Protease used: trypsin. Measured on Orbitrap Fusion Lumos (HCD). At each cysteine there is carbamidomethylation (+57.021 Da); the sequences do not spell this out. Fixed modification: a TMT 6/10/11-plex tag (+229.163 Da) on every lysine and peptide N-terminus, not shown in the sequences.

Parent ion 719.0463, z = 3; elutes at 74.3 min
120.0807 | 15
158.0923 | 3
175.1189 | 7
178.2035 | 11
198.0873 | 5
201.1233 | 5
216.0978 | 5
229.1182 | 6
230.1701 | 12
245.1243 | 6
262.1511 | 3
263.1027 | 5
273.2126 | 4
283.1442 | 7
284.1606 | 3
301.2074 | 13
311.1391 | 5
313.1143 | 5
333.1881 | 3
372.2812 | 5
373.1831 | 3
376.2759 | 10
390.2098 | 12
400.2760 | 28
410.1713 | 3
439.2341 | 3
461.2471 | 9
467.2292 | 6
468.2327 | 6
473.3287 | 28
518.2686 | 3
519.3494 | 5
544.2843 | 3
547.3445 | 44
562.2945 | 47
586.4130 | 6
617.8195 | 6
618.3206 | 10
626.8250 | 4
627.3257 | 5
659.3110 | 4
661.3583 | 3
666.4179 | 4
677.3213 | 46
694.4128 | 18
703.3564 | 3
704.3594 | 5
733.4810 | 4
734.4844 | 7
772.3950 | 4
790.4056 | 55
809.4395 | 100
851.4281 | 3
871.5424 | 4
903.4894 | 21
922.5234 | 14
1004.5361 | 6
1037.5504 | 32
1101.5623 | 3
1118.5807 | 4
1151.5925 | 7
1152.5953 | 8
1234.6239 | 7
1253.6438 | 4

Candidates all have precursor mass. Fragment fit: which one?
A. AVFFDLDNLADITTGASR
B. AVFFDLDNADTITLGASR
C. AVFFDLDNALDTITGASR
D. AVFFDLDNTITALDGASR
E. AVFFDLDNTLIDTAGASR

E, sequence AVFFDLDNTLIDTAGASR.

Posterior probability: 0.99
Identified fragments: F immonium (120.0807), y1-NH3 (158.0923), y1 (175.1189), int(NT-H2O) (198.0873), int(DL-CO) (201.1233), int(NT) (216.0978), int(DL) (229.1182), tag ion (230.1701), y2-NH3 (245.1243), y2 (262.1511), int(FD) (263.1027), a1 (273.2126), b1 (301.2074), y3 (333.1881), a2 (372.2812), y4-NH3 (373.1831), y4 (390.2098), b2 (400.2760), int(FFD) (410.1713), y5 (461.2471), a3 (519.3494), y6-H2O (544.2843), b3 (547.3445), y6 (562.2945), y7-H2O (659.3110), a4 (666.4179), y7 (677.3213), b4 (694.4128), y8-H2O (772.3950), y8 (790.4056), b5 (809.4395), y9 (903.4894), b6 (922.5234), y10 (1004.5361), b7 (1037.5504), y11-NH3 (1101.5623), y11 (1118.5807), b8 (1151.5925), b8 isotope (1152.5953), b9-H2O (1234.6239)